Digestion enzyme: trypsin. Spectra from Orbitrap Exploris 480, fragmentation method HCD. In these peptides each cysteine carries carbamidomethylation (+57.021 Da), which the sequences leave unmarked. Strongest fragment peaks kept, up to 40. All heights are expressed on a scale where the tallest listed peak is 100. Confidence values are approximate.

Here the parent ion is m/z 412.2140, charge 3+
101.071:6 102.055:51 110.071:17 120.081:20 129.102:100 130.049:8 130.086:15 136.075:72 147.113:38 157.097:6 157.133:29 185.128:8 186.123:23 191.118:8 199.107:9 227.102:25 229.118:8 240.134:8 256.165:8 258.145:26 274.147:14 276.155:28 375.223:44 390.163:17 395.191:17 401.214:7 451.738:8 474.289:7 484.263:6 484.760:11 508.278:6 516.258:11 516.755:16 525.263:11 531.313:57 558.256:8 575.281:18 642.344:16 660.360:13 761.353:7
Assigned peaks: 147.113 is y1, 276.155 is y2, 375.223 is y3, 474.289 is y4, 531.313 is y5, 660.360 is y6, 525.263 is y9²⁺, 186.123 is b2, 575.281 is b5, 129.102 is y1-H2O, 130.086 is y1-NH3, 258.145 is y2-H2O, 642.344 is y6-H2O, 516.258 is y9-H2O²⁺, 395.191 is b4-NH3, 558.256 is b5-NH3, 157.097 is internal GV, 199.107 is internal PE-CO, 227.102 is internal PE, 229.118 is internal VE, 256.165 is internal GVV, 390.163 is internal PEY, 102.055 is imm E, 136.075 is imm Y
Putative peptide: GKPEYEGVVEK
Chance of being right: 99%
Modifications: none
Elemental formula: C55H87N13O19
Precursor error: -3.2 ppm
Order not shown by the fragments: G1-K2, P3-Y5